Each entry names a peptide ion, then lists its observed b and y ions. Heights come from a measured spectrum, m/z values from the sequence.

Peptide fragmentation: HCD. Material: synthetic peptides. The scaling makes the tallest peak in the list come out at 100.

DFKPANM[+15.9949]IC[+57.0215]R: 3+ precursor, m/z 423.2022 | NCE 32
[
335.150 [100.0] "y2"
448.234 [68.0] "y3"
175.119 [40.0] "y1"
439.205 [19.0] "y7++"
673.330 [16.0] "b6"
503.252 [14.0] "y8++"
559.287 [12.0] "b5"
877.402 [11.0] "y7"
595.269 [8.0] "y4"
780.349 [8.0] "y6"
263.103 [7.0] "b2"
709.312 [7.0] "y5"
298.138 [2.0] "y4++"
410.687 [2.0] "b7++"
820.366 [1.0] "b7"
]

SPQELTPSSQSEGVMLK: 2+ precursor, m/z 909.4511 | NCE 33
[
1162.577 [100.0] "y11"
442.193 [77.0] "b4"
1263.625 [35.0] "y12"
555.277 [32.0] "b5"
547.327 [21.0] "y5"
656.325 [20.0] "b6"
313.151 [17.0] "b3"
391.237 [17.0] "y3"
185.092 [16.0] "b2"
1376.709 [13.0] "y13"
763.402 [12.0] "y7"
147.113 [10.0] "y1"
260.197 [10.0] "y2"
676.370 [8.0] "y6"
978.492 [7.0] "y9"
1065.525 [7.0] "y10"
1505.752 [7.0] "y14"
581.792 [6.0] "y11++"
490.306 [4.0] "y4"
891.460 [4.0] "y8"
865.935 [2.0] "y16++"
1633.810 [2.0] "y15"
632.316 [1.0] "y12++"
1055.500 [1.0] "b10"
1328.596 [1.0] "b13"
]

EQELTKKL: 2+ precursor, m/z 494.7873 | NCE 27
[
731.466 [100.0] "y6"
429.240 [65.0] "b7++"
489.340 [60.0] "y4"
602.424 [55.0] "y5"
260.197 [45.0] "y2"
258.108 [40.0] "b2"
430.266 [30.0] "y7++"
857.473 [30.0] "b7"
388.292 [25.0] "y3"
132.102 [20.0] "y1"
387.151 [15.0] "b3"
366.237 [10.0] "y6++"
500.235 [5.0] "b4"
]

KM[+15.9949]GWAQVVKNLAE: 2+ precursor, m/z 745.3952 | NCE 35
[
916.471 [100.0] "b8"
148.060 [96.0] "y1"
574.320 [96.0] "y5"
817.403 [88.0] "b7"
579.808 [84.0] "b10++"
718.334 [68.0] "b6"
219.098 [56.0] "y2"
673.388 [44.0] "y6"
276.138 [36.0] "b2"
636.350 [32.0] "b11++"
359.671 [20.0] "b6++"
519.238 [20.0] "b4"
590.276 [20.0] "b5"
971.552 [16.0] "y9"
1044.566 [16.0] "b9"
1214.653 [16.0] "y11"
333.159 [12.0] "b3"
409.205 [12.0] "b7++"
671.869 [12.0] "b12++"
332.182 [8.0] "y3"
]

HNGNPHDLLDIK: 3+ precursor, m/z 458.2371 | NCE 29
[
557.257 [100.0] "b10++"
260.197 [67.0] "y2"
386.660 [43.0] "b7++"
443.202 [29.0] "b8++"
147.113 [25.0] "y1"
423.173 [13.0] "b4"
716.419 [11.0] "y6"
252.109 [10.0] "b2"
499.744 [10.0] "b9++"
329.146 [7.0] "b6++"
520.226 [7.0] "b5"
475.769 [6.0] "y8++"
618.323 [5.0] "y11++"
601.392 [4.0] "y5"
657.285 [4.0] "b6"
375.224 [2.0] "y3"
488.308 [2.0] "y4"
561.301 [2.0] "y10++"
772.312 [2.0] "b7"
853.478 [2.0] "y7"
950.531 [2.0] "y8"
427.243 [1.0] "y7++"
613.799 [1.0] "b11++"
1113.507 [1.0] "b10"
]

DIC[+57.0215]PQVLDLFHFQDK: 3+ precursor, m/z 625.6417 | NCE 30
[
743.888 [100.0] "y12++"
823.903 [42.0] "y13++"
1162.589 [30.0] "y9"
229.118 [27.0] "b2"
1261.658 [23.0] "y10"
674.326 [20.0] "y5"
1049.505 [20.0] "y8"
389.149 [19.0] "b3"
537.267 [17.0] "y4"
821.394 [14.0] "y6"
581.798 [13.0] "y9++"
934.478 [13.0] "y7"
631.332 [10.0] "y10++"
262.140 [9.0] "y2"
695.362 [9.0] "y11++"
713.329 [7.0] "b6"
147.113 [6.0] "y1"
390.198 [6.0] "y3"
467.743 [6.0] "y7++"
337.666 [5.0] "y5++"
525.256 [4.0] "y8++"
826.413 [2.0] "b7"
1389.716 [2.0] "y11"
]

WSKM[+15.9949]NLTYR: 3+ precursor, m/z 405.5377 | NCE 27
[
439.230 [100.0] "y3"
514.763 [45.0] "y8++"
338.182 [31.0] "y2"
666.357 [16.0] "y5"
813.392 [16.0] "y6"
175.119 [14.0] "y1"
552.314 [13.0] "y4"
471.247 [9.0] "y7++"
407.200 [6.0] "y6++"
663.292 [4.0] "b5"
549.249 [3.0] "b4"
220.119 [2.0] "y3++"
274.119 [1.0] "b2"
]